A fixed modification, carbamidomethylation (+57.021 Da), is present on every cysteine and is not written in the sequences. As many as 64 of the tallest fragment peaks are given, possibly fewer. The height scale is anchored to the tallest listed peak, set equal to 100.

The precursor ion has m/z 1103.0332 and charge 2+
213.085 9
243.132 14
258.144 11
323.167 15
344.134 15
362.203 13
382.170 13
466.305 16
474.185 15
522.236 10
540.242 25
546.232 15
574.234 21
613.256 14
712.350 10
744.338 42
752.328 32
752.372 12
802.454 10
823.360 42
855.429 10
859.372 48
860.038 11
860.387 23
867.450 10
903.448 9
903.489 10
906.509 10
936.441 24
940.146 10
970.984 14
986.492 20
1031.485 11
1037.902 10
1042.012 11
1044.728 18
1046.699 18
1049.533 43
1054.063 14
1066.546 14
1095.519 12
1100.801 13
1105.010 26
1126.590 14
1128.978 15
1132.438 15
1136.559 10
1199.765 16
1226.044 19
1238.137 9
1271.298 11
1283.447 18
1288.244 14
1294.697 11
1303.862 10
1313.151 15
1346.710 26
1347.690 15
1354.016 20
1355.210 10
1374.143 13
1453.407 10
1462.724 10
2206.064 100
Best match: EDVETGLDPLSLLATECTGGK - 99%
Formula: C92H153N23O37S | Calculated mass: 2204.0518 Da | Mass error: +0.0 ppm | Matched intensity: 29% | Cleavages seen: 10 of 20
Assigned peaks:
213.085 9 unassigned
243.132 14 unassigned
258.144 11 unassigned
323.167 15 unassigned
344.134 15 unassigned
362.203 13 y4+
382.170 13 unassigned
466.305 16 unassigned
474.185 15 unassigned
522.236 10 y5+
540.242 25 unassigned
546.232 15 unassigned
574.234 21 b5+
613.256 14 b6-H2O+
712.350 10 unassigned
744.338 42 b7+
752.328 32 y7+
752.372 12 unassigned
802.454 10 unassigned
823.360 42 y8+
855.429 10 unassigned
859.372 48 b8+
860.038 11 unassigned
860.387 23 unassigned
867.450 10 unassigned
903.448 9 unassigned
903.489 10 unassigned
906.509 10 unassigned
936.441 24 y9+
940.146 10 unassigned
970.984 14 unassigned
986.492 20 unassigned
1031.485 11 unassigned
1037.902 10 unassigned
1042.012 11 unassigned
1044.728 18 unassigned
1046.699 18 unassigned
1049.533 43 y10+
1054.063 14 unassigned
1066.546 14 unassigned
1095.519 12 unassigned
1100.801 13 unassigned
1105.010 26 unassigned
1126.590 14 unassigned
1128.978 15 unassigned
1132.438 15 unassigned
1136.559 10 y11+
1199.765 16 unassigned
1226.044 19 unassigned
1238.137 9 unassigned
1271.298 11 unassigned
1283.447 18 unassigned
1288.244 14 unassigned
1294.697 11 unassigned
1303.862 10 unassigned
1313.151 15 unassigned
1346.710 26 y13+
1347.690 15 unassigned
1354.016 20 unassigned
1355.210 10 unassigned
1374.143 13 unassigned
1453.407 10 unassigned
1462.724 10 unassigned
2206.064 100 unassigned

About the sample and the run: Origin (species): Homo sapiens. The protein sample was treated with trypsin for digestion. Instrument | timsTOF Pro. The software merged each recognised isotope cluster into one peak at charge 1.